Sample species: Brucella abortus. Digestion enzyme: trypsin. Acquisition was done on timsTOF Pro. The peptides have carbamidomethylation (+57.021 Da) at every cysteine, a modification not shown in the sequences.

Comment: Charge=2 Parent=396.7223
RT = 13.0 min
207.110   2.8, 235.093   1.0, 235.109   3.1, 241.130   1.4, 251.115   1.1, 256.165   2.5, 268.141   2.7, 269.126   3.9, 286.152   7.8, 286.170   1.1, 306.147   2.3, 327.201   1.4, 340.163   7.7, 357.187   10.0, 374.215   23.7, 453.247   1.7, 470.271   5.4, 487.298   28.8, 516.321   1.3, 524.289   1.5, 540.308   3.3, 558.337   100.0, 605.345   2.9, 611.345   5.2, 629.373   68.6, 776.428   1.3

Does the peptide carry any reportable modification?
No, there is none to report.

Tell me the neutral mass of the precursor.
Subtract 1.00728 from the m/z and multiply the result by 2: 791.430 Da.

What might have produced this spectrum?
YAALAQR
Posterior probability: 0.99
Close rivals: none close

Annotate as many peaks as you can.
374.215 = y3 +AQR, 487.298 = y4 +L, 558.337 = y5 +A, 629.373 = y6 +A, 235.109 = b2 +YA, 306.147 = b3 +A, 286.152 = y2-NH3, 357.187 = y3-NH3, 470.271 = y4-NH3, 207.110 = a2, 256.165 = int. AAL, 327.201 = int. AALA

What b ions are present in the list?
b2 and b3.

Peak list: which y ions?
y3, y4, y5 and y6.

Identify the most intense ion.
m/z 558.337, ion y5, the last 5 residues (ALAQR), charge 1+.